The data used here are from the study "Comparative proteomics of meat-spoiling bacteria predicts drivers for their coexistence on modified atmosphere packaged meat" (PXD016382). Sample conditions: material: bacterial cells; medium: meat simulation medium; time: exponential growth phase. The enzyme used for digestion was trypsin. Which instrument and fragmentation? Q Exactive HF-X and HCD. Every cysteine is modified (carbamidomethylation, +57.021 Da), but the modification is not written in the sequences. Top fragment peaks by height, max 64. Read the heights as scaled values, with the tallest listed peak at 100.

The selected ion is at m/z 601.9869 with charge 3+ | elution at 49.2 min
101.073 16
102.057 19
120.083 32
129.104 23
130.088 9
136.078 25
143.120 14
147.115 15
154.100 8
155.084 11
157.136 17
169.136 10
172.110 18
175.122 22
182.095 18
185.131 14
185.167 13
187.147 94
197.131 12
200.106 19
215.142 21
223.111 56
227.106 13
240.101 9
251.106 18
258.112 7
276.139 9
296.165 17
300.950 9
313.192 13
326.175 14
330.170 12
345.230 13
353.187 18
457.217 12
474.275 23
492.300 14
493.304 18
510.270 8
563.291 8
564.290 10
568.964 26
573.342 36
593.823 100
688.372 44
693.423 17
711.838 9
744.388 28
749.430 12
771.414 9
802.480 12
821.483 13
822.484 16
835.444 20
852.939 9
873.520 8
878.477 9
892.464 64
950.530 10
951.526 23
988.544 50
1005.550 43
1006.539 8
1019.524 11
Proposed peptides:
  VPEVMIEQETEMLKK - 0.90
Elemental formula: C78H134N18O26S2
Calculated mass: 1802.9158 Da
Intensity explained: 14%
Species: Brochothrix thermosphacta
Precursor neutral mass: 1802.939 Da
Cleavage: one end was not made by the enzyme
Stretches of unproven order: V4-E7, T10-K14
Annotation:
101.073 16 immonium Q
102.057 19 immonium E
120.083 32 unknown
129.104 23 y1-H2O
130.088 9 y1-NH3
136.078 25 unknown
143.120 14 unknown
147.115 15 y1
154.100 8 unknown
155.084 11 unknown
157.136 17 unknown
169.136 10 a2
172.110 18 unknown
175.122 22 unknown
182.095 18 unknown
185.131 14 unknown
185.167 13 unknown
187.147 94 unknown
197.131 12 b2
200.106 19 unknown
215.142 21 unknown
223.111 56 unknown
227.106 13 unknown
240.101 9 unknown
251.106 18 unknown
258.112 7 unknown
276.139 9 unknown
296.165 17 unknown
300.950 9 unknown
313.192 13 unknown
326.175 14 b3
330.170 12 unknown
345.230 13 unknown
353.187 18 unknown
457.217 12 unknown
474.275 23 unknown
492.300 14 unknown
493.304 18 unknown
510.270 8 unknown
563.291 8 unknown
564.290 10 unknown
568.964 26 y14 3+
573.342 36 unknown
593.823 100 unknown
688.372 44 unknown
693.423 17 unknown
711.838 9 unknown
744.388 28 unknown
749.430 12 y6
771.414 9 unknown
802.480 12 unknown
821.483 13 unknown
822.484 16 unknown
835.444 20 unknown
852.939 9 y14 2+
873.520 8 unknown
878.477 9 y7
892.464 64 unknown
950.530 10 unknown
951.526 23 unknown
988.544 50 unknown
1005.550 43 unknown
1006.539 8 y8
1019.524 11 unknown